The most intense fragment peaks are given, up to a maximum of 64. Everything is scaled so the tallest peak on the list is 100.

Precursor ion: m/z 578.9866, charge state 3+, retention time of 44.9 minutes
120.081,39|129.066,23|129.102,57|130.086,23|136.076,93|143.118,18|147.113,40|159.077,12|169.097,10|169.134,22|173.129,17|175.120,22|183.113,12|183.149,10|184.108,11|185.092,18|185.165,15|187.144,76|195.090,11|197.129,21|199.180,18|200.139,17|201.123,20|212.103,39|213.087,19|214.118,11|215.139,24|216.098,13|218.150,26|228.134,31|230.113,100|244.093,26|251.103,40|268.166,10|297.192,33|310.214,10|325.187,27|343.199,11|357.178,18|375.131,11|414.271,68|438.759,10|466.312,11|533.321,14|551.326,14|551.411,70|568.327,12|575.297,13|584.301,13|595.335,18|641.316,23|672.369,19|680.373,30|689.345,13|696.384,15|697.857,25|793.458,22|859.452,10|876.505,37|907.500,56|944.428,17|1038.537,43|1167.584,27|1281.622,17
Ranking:
1. HGIIFQYPAIHVSPR (strong)
Mods: none
Monoisotopic mass: 1733.9366 Da
Mass error: +0.8 ppm
Matched intensity: 18%
Order not fixed by the main ion series: H1-G2, I3-F5, P8-I10, H11-P14
Ions assigned:
mz,ion
120.081,immonium F
136.076,immonium Y
175.120,y1+
195.090,b2+
438.759,y8++
568.327,b5+
595.335,y5+
680.373,b12-NH3++
696.384,b6+
859.452,b7+
876.505,y8+

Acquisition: Experimental condition: organism: Metallosphaera javensis and Candidatus Micrarchaeota ARM-1; material: whole cells; treatment: co-culture with symbiont ARM-1. Protease for the digest: trypsin. Which instrument and fragmentation? Orbitrap Exploris 480 and HCD.